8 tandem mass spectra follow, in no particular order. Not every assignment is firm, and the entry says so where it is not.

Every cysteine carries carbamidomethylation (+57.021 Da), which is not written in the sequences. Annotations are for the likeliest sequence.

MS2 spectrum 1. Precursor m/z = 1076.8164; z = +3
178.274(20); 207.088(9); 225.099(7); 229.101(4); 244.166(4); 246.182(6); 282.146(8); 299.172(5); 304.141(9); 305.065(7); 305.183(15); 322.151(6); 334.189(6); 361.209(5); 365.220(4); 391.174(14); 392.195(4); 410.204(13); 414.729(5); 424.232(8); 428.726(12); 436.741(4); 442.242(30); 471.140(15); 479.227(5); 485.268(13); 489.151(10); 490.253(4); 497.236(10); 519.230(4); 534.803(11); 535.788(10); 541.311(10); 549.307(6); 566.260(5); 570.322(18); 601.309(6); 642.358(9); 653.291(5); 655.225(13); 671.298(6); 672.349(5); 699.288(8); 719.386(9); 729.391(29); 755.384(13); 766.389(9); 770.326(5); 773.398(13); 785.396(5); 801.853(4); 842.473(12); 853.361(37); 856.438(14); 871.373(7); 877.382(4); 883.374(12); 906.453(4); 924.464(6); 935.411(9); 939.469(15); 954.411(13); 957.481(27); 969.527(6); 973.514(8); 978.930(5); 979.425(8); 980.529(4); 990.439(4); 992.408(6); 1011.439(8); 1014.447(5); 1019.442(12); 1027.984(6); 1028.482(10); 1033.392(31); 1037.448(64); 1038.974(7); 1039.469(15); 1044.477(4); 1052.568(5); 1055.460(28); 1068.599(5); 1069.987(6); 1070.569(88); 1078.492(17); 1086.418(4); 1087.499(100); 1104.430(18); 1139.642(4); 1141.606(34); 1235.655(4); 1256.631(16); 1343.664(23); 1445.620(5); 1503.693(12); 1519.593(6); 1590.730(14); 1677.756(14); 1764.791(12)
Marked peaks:
207.088 internal-HS-H2O
225.099 internal-HS
229.101 internal-PM
282.146 internal-PSP
304.141 b(3)-H2O
305.065 internal-HS[Phospho]
305.183 y(3)
322.151 b(3)
391.174 b(4)-H3PO4
410.204 internal-PPSQ
424.232 y(4)-H2O
442.242 y(4)
471.140 b(4)-H2O
489.151 b(4)
497.236 internal-PPSQS
519.230 b(10)-H2O 2+
535.788 y(10) 2+
541.311 y(5)
642.358 y(6)
655.225 b(6)-H2O
729.391 y(7)
785.396 b(8)-H3PO4
842.473 y(8)
856.438 b(9)-H3PO4
883.374 b(8)
954.411 b(9)
957.481 b(10)-H3PO4
973.514 y(9)
990.439 y(19) 2+
1037.448 b(10)-H2O
1038.974 y(20) 2+
1039.469 y(20) 2+ M+1
1052.568 y(10)-H2O
1055.460 b(10)
1070.569 y(10)
1078.492 y(21)-H2O 2+
1087.499 y(21) 2+
1141.606 y(11)
1256.631 y(12)
1343.664 y(13)
1503.693 y(14)
1590.730 y(15)
1677.756 y(16)
1764.791 y(17)
Top hit: SPHS[Phospho]PSPIATPPSQSSSCSDAPMLSTVHSAK - highly likely

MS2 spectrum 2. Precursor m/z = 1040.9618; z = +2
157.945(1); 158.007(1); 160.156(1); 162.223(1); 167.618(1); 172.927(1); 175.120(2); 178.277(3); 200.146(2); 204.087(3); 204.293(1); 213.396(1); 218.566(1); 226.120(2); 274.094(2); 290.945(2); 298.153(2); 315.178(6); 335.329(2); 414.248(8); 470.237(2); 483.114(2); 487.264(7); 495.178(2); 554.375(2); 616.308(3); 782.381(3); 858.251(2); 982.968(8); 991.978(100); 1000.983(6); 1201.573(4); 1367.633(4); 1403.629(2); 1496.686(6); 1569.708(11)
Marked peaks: no ion series assigned
Top hit: unassigned

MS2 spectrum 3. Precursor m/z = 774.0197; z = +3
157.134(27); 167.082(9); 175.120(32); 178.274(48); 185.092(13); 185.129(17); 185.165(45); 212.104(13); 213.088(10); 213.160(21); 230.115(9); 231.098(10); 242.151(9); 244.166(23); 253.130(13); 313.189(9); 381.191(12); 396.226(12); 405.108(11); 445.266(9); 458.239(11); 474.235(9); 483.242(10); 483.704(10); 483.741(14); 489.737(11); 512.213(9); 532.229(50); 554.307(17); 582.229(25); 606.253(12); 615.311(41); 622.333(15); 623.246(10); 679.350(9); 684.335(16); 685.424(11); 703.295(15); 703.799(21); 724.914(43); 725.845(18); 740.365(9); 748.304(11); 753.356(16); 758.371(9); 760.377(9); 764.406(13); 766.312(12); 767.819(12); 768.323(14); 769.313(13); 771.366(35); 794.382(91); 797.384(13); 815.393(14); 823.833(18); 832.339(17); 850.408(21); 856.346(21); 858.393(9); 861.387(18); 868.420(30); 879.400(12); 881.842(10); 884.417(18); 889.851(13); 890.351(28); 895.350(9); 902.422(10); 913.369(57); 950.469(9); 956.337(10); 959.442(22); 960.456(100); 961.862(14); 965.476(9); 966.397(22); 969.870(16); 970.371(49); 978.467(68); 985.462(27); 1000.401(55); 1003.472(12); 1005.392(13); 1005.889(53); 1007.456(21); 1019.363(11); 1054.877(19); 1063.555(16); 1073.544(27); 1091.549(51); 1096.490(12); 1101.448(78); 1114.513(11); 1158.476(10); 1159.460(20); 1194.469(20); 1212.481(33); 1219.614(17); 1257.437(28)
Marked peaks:
167.082 internal-PS-H2O
185.092 internal-PS
185.165 a(2)
212.104 internal-QT-H2O
213.088 internal-DP
213.160 b(2)
230.115 internal-QT
242.151 internal-IQ
244.166 y(2)
313.189 y(3)-H3PO4
489.737 b(10) 2+
512.213 y(4)
606.253 y(11)-H2O 2+
622.333 b(6)
623.246 y(5)-NH3
679.350 b(7)
703.295 y(20) 3+
758.371 y(7)-H3PO4
769.313 y(6)
794.382 b(8)
815.393 y(8)-H3PO4
856.346 y(7)
895.350 y(8)-H2O
902.422 y(9)-H3PO4
913.369 y(8)
950.469 a(10)
960.456 b(10)-H2O
978.467 b(10)
1000.401 y(9)
1003.472 y(10)-H3PO4
1063.555 a(11)
1073.544 b(11)-H2O
1091.549 b(11)
1101.448 y(10)
1212.481 y(11)-NH3
1219.614 b(12)
Top hit: VLSANHGDPSIQTSGSEQTS[Phospho]PK - highly likely

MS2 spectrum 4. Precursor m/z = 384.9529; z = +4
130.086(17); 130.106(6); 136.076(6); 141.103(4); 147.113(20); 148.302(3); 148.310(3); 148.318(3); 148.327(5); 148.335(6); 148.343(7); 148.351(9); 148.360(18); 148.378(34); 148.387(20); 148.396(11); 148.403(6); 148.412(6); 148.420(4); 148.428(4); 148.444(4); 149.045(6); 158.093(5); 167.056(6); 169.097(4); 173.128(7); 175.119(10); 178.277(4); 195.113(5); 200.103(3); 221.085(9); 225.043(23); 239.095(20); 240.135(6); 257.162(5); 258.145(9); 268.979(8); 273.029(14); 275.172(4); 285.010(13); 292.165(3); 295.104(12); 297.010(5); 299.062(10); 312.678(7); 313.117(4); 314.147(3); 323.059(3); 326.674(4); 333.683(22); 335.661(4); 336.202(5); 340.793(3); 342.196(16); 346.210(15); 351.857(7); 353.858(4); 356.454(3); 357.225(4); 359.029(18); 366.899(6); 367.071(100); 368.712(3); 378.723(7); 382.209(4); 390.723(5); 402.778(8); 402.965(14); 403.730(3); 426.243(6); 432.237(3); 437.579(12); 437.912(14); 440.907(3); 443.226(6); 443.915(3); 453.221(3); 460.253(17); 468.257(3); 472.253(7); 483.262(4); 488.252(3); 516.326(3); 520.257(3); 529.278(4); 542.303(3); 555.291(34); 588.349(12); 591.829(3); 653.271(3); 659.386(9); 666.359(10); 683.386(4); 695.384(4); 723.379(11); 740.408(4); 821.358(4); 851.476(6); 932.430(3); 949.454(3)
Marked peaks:
130.086 y(1)-NH3
147.113 y(1)
257.162 y(2)-H2O
258.145 y(2)-NH3
275.172 y(2)
292.165 b(5)-NH3 2+
342.196 b(6)-H3PO4 2+
346.210 y(3)
378.723 y(7) 2+
390.723 b(7)-H3PO4 2+
426.243 b(8)-H3PO4 2+
443.226 y(4)-NH3
460.253 y(4)
588.349 y(5)
659.386 y(6)
683.386 b(6)-H3PO4
851.476 b(8)-H3PO4
932.430 b(8)-NH3
949.454 b(8)
Top hit: KSIRDT[Phospho]PAKNAQK - more likely than not; alternatively KS[Phospho]IRDTPAKNAQK - less likely
The site of the modification is ambiguous.

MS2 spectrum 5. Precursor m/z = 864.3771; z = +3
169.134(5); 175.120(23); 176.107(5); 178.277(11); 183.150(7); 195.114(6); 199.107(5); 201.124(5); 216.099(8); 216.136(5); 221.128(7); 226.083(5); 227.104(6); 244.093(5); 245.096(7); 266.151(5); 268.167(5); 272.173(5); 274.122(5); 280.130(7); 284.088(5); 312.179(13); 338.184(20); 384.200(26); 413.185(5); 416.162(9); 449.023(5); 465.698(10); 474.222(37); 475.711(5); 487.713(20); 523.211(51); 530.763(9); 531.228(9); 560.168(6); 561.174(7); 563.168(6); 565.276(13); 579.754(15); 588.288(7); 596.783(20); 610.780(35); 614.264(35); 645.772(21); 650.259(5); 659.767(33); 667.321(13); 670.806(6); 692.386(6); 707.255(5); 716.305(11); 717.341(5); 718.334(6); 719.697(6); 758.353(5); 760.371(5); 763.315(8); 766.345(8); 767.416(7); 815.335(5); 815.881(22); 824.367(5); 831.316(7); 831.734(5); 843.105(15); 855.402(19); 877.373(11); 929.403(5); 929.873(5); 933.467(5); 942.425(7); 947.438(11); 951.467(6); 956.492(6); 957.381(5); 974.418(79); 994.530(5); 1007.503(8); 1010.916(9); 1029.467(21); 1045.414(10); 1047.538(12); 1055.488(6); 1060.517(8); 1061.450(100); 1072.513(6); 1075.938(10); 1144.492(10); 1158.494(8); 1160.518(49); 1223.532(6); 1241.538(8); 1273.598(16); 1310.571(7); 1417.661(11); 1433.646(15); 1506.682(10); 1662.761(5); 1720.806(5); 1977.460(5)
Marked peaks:
175.120 y(1)
274.122 internal-LC
312.179 y(2)
384.200 b(4)-H3PO4
416.162 b(7) 2+
465.698 b(8) 2+
474.222 b(9)-H3PO4 2+
487.713 y(7) 2+
523.211 b(9) 2+
530.763 b(10)-H3PO4 2+
531.228 y(8) 2+
579.754 b(10) 2+
588.288 y(4)
610.780 b(11)-H3PO4 2+
659.767 b(11) 2+
667.321 b(12)-H3PO4 2+
717.341 y(5)
760.371 b(14)-H3PO4 2+
831.316 b(7)
877.373 y(6)
947.438 b(9)-H3PO4
957.381 y(7)-NH3
974.418 y(7)
1045.414 b(9)
1055.488 y(17) 2+
1060.517 b(10)-H3PO4
1061.450 y(8)
1158.494 b(10)
1160.518 y(9)
1273.598 y(10)
1433.646 y(11)
Top hit: RSAS[Phospho]PHDVDLCLVSPCEFEHR - more likely than not; alternatively RS[Phospho]ASPHDVDLCLVSPCEFEHR - less likely
The site of the modification is ambiguous.

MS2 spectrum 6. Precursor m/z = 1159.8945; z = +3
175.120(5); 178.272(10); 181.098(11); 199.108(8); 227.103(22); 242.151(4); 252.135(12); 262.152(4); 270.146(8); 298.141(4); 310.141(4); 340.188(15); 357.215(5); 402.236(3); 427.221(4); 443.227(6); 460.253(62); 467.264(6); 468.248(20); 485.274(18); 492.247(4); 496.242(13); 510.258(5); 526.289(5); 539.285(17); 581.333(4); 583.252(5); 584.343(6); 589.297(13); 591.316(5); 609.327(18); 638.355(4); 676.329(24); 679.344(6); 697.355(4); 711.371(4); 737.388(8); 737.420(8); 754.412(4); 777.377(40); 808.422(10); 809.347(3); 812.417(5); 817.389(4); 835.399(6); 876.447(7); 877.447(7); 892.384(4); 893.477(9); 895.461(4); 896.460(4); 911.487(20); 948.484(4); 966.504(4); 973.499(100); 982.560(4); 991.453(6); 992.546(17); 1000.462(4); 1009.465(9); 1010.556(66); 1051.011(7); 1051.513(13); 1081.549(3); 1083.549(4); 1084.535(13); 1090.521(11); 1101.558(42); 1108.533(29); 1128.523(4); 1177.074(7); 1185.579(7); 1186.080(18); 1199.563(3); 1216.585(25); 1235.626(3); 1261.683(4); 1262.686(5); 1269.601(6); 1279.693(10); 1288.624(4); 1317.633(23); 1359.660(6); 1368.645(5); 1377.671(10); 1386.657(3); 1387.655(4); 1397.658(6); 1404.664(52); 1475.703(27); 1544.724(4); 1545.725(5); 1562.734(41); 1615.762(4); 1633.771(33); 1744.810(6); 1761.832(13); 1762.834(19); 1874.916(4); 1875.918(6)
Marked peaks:
175.120 y(1)
181.098 internal-PT-H2O
199.108 internal-PT
227.103 internal-PE
242.151 internal-LQ
252.135 internal-PTA-H2O
262.152 y(2)
270.146 internal-PTA
298.141 internal-APE
340.188 internal-PEL
402.236 b(4)
427.221 internal-PETV
443.227 y(4)-NH3
460.253 y(4)
468.248 internal-PELQ
485.274 b(5)-H3PO4
496.242 internal-PTAPE
526.289 internal-PETVV
539.285 internal-PELQA
583.252 b(5)
589.297 y(5)
609.327 internal-PTAPEL
676.329 y(6)
711.371 b(7)-H3PO4
777.377 y(7)
809.347 b(7)
812.417 b(8)-H3PO4
817.389 y(16) 2+
876.447 y(8)
877.447 y(8) M+1
892.384 b(8)-H2O
911.487 b(9)-H3PO4
973.499 y(9)
991.453 b(9)-H2O
1009.465 b(9)
1010.556 b(10)-H3PO4
1051.011 y(20) 2+
1051.513 y(20) 2+ M+1
1083.549 y(10)-H2O
1084.535 y(10)-NH3
1090.521 b(10)-H2O
1101.558 y(10)
1108.533 b(10)
1177.074 y(23)-NH3 2+
1185.579 y(23) 2+
1186.080 y(23) 2+ M+1
1199.563 y(11)-NH3
1216.585 y(11)
1279.693 b(13)-H3PO4
1288.624 b(12)-H2O
1317.633 y(12)
1359.660 b(13)-H2O
1377.671 b(13)
1386.657 y(13)-H2O
1387.655 y(13)-H2O M+1
1404.664 y(13)
1475.703 y(14)
1544.724 y(15)-H2O
1545.725 y(15)-H2O M+1
1562.734 y(15)
1615.762 y(16)-H2O
1633.771 y(16)
1744.810 y(17)-NH3
1761.832 y(17)
1762.834 y(17) M+1
1874.916 y(18)
1875.918 y(18) M+1
Top hit: SSVKT[Phospho]PETVVPTAPELQASASTDQPVTSEPTSR - highly likely; alternatively SS[Phospho]VKTPETVVPTAPELQASASTDQPVTSEPTSR - less likely
The site of the modification is ambiguous.

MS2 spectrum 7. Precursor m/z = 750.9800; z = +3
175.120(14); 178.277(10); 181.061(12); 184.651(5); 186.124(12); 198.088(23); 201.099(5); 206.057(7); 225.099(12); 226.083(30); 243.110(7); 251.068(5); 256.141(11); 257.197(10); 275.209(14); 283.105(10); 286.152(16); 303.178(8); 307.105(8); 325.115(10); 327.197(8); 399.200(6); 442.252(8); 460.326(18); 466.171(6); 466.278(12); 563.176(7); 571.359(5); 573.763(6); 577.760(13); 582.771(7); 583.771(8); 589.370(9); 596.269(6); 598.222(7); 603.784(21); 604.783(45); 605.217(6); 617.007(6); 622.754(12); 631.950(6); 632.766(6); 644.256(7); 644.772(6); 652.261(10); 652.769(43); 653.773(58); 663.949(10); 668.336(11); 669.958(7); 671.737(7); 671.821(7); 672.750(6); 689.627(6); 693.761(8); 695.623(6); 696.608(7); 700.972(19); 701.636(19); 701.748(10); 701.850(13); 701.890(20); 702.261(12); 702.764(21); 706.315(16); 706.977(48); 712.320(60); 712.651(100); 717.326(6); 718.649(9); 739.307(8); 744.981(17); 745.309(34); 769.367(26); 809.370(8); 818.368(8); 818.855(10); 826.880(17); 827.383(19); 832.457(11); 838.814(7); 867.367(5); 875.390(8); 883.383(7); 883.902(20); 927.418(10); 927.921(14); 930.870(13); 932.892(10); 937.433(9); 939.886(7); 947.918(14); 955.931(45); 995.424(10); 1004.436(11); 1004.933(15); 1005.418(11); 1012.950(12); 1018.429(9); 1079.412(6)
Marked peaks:
225.099 b(2)-H2O
226.083 b(2)-NH3
243.110 b(2)
257.197 y(2)-H2O
275.209 y(2)
283.105 b(3)-NH3
460.326 y(4)
571.359 y(5)-H2O
589.370 y(5)
598.222 b(6)-H2O
668.336 y(11)-H3PO4 2+
717.326 y(11) 2+
744.981 precursor-H2O 3+
745.309 precursor-NH3 3+
769.367 y(13)-H3PO4 2+
826.880 y(14)-H3PO4 2+
827.383 y(14)-H3PO4 2+ M+1
832.457 y(7)
867.367 y(14)-NH3 2+
883.902 y(15)-H3PO4 2+
927.418 y(16)-H3PO4 2+
927.921 y(16)-H3PO4 2+ M+1
932.892 y(15) 2+
939.886 b(17)-H3PO4 2+
955.931 y(17)-H3PO4 2+
1012.950 y(18)-H3PO4 2+
Top hit: QNGSNDSDRYS[Phospho]DNEEGKKK - highly likely; alternatively QNGSNDS[Phospho]DRYSDNEEGKKK - less likely
The site of the modification is ambiguous.

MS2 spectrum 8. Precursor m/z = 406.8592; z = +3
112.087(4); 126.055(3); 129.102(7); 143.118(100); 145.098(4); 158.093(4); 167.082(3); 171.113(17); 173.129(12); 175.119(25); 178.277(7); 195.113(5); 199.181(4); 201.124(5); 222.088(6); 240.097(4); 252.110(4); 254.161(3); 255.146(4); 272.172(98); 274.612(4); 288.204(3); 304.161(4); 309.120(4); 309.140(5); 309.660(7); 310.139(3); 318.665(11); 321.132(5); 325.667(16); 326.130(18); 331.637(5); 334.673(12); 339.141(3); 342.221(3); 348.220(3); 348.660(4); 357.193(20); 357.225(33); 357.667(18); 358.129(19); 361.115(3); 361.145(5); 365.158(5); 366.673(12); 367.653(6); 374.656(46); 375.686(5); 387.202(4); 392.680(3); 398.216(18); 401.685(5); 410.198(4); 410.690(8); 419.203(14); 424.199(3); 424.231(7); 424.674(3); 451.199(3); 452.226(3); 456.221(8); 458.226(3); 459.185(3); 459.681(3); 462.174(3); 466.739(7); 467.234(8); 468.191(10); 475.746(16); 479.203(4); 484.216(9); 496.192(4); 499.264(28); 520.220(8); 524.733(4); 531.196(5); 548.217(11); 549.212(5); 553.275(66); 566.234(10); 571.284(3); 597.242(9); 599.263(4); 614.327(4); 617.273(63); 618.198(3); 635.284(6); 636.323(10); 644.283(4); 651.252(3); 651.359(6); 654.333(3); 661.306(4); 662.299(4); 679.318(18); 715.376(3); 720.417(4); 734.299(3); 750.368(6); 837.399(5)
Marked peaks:
112.087 R-NH3 immonium
143.118 a(2)
158.093 y(1)-NH3
171.113 b(2)
175.119 y(1)
254.161 y(2)-H2O
255.146 y(2)-NH3
272.172 y(2)
318.665 y(6)-H3PO4 2+
321.132 internal-SNH-H2O
339.141 internal-SNH
367.653 y(6) 2+
375.686 y(7)-H3PO4 2+
398.216 y(4)-H3PO4
419.203 y(8)-H3PO4 2+
424.674 y(7) 2+
452.226 internal-LSNH
459.185 y(8)-H2O 2+
459.681 y(8)-NH3 2+
468.191 y(8) 2+
475.746 y(9)-H3PO4 2+
496.192 y(4)
499.264 y(5)-H3PO4
524.733 y(9) 2+
597.242 y(5)
636.323 y(6)-H3PO4
734.299 y(6)
750.368 y(7)-H3PO4
837.399 y(8)-H3PO4
Top hit: GLLSNHTGS[Phospho]PR - almost certain

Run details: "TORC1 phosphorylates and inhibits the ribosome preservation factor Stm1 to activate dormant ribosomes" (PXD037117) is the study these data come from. The study covers Saccharomyces cerevisiae and Homo sapiens. Instrument | Orbitrap Fusion Lumos.